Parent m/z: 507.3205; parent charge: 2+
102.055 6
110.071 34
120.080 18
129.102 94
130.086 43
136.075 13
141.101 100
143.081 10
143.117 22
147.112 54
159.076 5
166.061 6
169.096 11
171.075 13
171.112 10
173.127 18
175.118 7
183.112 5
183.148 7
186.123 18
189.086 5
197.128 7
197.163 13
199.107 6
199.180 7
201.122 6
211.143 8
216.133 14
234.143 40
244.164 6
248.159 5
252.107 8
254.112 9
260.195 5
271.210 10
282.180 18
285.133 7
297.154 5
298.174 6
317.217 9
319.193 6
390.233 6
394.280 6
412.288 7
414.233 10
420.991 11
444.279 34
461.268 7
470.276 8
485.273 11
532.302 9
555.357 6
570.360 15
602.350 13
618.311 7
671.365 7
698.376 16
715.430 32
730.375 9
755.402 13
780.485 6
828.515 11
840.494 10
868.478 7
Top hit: GKLLPGITSK (0.98)
Formula: C46H84N12O13
Theoretical neutral mass: 1012.6281 Da
Precursor error: -1.6 ppm
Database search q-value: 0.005
Observed mass: 1012.626 Da
Peak labels:
- 129.102: y1-H2O
- 130.086: y1-NH3
- 147.112: y1
- 169.096: b2-NH3
- 186.123: b2
- 216.133: y2-H2O
- 234.143: y2
- 271.210: a3
- 282.180: b3-NH3
- 394.280: b4-H2O
- 412.288: b4
- 602.350: y6
- 715.430: y7
- 780.485: b8
- 828.515: y8

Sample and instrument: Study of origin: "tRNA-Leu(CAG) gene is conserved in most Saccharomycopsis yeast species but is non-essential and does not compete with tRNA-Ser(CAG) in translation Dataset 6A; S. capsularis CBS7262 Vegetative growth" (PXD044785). The sample was sourced from Saccharomycopsis capsularis. The study asks whether the conserved tRNA-Leu(CAG) gene in Saccharomycopsis yeasts causes CUG codons to be translated as leucine, particularly during sporulation. This dataset profiles the proteome of vegetatively grown S. capsularis CBS7262. One sample was analysed as a fractionated digest and as a whole cell lysate, to check CUG codon translation by mass spectrometry. Conditions of this sample: strain: CBS7262; material: cells; time: vegetative growth, 3 days; medium: YPD agar. Protein digestion was performed with trypsin. The peptide ions were fragmented by HCD; the mass spectrometer was Q Exactive.